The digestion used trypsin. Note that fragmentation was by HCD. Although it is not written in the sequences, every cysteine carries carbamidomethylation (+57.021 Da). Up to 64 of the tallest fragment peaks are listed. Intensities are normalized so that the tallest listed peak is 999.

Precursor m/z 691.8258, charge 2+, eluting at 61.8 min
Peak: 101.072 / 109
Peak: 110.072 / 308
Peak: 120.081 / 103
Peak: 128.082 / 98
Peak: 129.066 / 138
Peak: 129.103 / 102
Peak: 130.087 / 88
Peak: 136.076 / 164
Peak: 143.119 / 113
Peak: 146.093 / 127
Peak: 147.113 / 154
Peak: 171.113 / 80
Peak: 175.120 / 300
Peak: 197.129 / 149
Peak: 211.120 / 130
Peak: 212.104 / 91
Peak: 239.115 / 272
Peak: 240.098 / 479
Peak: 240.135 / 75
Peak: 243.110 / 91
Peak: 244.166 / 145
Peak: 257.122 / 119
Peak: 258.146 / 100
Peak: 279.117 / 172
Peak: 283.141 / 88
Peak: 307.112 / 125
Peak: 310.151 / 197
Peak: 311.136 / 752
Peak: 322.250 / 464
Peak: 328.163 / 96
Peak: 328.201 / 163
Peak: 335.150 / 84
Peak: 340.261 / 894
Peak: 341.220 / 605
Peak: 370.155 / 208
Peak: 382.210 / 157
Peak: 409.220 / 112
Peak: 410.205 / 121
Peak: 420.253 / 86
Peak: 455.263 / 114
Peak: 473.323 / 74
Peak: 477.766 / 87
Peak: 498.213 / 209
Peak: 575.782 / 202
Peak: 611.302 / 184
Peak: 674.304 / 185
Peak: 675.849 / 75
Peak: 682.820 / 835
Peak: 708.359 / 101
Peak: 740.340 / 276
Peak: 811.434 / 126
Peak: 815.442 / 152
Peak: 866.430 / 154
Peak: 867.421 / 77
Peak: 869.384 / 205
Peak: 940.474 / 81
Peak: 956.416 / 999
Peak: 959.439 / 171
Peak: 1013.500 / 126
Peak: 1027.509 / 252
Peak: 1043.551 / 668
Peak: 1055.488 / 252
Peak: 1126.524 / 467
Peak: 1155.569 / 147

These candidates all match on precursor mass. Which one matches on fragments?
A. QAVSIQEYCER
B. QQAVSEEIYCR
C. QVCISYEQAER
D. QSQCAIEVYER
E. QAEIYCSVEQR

B, sequence QQAVSEEIYCR. Matched ions (b and y): 1 for A, 11 for B, 1 for C, 1 for D and 1 for E.

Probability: 99%
Fragment matches: a1 at 101.072; imm. Y at 136.076; int AV-CO at 143.119; int AV at 171.113; y1 at 175.120; b2-H2O at 239.115; b2-NH3 at 240.098; int AVS-H2O at 240.135; b2 at 257.122; int AVS at 258.146; b3-H2O at 310.151; b3-NH3 at 311.136; b3 at 328.163; y2 at 335.150; b4-H2O at 409.220; b4-NH3 at 410.205; y3 at 498.213; y4 at 611.302; p-H2O^2 at 682.820; y5 at 740.340; b8-H2O at 867.421; y6 at 869.384; y7 at 956.416; y8 at 1055.488; y9 at 1126.524